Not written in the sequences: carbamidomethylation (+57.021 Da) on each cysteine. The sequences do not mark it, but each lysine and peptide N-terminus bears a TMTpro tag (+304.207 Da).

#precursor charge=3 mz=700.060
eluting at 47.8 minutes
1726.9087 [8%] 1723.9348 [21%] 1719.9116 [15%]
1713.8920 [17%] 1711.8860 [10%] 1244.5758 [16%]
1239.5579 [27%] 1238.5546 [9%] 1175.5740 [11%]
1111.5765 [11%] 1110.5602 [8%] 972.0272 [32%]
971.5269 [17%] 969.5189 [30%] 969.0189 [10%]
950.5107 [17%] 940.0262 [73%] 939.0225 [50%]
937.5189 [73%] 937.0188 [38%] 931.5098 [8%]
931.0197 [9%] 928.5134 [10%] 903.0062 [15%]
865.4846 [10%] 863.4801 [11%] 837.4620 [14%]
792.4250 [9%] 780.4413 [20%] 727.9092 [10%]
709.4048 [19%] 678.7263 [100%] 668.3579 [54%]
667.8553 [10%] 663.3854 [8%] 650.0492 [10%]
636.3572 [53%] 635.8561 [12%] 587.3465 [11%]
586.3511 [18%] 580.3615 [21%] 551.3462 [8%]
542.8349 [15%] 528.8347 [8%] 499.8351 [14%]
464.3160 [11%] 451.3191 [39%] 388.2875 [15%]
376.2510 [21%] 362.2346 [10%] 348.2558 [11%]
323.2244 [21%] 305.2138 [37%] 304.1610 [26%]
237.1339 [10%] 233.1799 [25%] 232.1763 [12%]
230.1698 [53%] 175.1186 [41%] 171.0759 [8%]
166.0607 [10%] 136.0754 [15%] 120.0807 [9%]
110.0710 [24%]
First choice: AKFESM(ox)AEEK
Probability: 90%
Alternative assignments: none found
Theoretical neutral mass: 2097.1598 Da | Cleavages seen: 7 of 9 | Protein: Hematopoietic lineage cell-specific protein (HCLS1, P14317) | Location: 240-249 | Protein's organism: Homo sapiens | Measured neutral mass: 2097.158 Da | Order taken from the database: K2-E4
Annotation: [(120.0807, "imm F"), (305.2138, "whole tag"), (348.2558, "a1"), (376.2510, "b1"), (451.3191, "y1"), (542.8349, "b4++"), (580.3615, "y2"), (586.3511, "b5++"), (678.7263, "prec-CH4SO+++"), (709.4048, "y3"), (780.4413, "y4"), (863.4801, "y5-CH4SO"), (950.5107, "y6-CH4SO")]

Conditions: Taxon: Homo sapiens. The protease used was trypsin. Instrument used: Orbitrap Exploris 480. Fragmentation used: HCD.